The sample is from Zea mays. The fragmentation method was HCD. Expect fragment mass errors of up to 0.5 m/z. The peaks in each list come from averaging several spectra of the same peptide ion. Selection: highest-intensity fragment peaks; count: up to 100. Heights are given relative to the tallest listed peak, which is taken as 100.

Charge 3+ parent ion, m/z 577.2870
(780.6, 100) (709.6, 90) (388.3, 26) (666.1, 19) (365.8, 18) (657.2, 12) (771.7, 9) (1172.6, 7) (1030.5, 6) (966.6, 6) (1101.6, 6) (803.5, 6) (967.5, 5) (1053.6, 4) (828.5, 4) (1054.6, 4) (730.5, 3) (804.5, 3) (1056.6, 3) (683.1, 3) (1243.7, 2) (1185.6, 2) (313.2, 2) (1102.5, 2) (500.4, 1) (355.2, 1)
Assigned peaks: {"y4": 388.3, "y7": 730.5, "y7 2+": 365.8, "y12 2+": 666.1, "y13 2+": 709.6, "y15 2+": 780.6, "b4": 313.2, "b7": 657.2, "y10-NH3": 1056.6, "y11-NH3": 1185.6, "y15-H2O 2+": 771.7}
Best match: GLAASQEDLDRADAAAR
Confidence in the match: 90%
Close rivals: none found
Bond coverage: 6 of 16; Residues the ladder does not order: G1-L2, Q6-E7, D8-D10, R11-D13, A14-R17